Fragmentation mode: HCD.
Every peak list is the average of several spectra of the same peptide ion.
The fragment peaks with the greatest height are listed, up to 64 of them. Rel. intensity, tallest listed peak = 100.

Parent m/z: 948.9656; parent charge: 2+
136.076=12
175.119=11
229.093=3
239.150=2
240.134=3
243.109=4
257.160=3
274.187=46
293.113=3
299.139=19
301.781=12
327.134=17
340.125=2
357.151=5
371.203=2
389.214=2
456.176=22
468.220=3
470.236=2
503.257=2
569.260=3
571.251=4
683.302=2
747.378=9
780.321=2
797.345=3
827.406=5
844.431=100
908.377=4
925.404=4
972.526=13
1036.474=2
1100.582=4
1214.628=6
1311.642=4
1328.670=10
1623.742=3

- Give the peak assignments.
  * 175.119 = y1
* 274.187 = y2
* 389.214 = y3
* 503.257 = y4
* 747.378 = y6
* 844.431 = y7
* 972.526 = y8
* 1100.582 = y9
* 1214.628 = y10
* 1328.670 = y11
* 327.134 = b2
* 456.176 = b3
* 569.260 = b4
* 683.302 = b5
* 797.345 = b6
* 925.404 = b7
* 1623.742 = b13
* 257.160 = y2-NH3
* 371.203 = y3-H2O
* 827.406 = y7-NH3
* 1311.642 = y11-NH3
* 780.321 = b6-NH3
* 908.377 = b7-NH3
* 1036.474 = b8-NH3
* 299.139 = a2
* 229.093 = int. NN
* 243.109 = int. NQ
* 293.113 = int. YE
* 357.151 = int. NNQ
* 470.236 = int. INNQ
* 571.251 = int. PPFND
* 136.076 = imm(Y)

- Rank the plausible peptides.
  - YYEINNQKPPFNDVR, very strong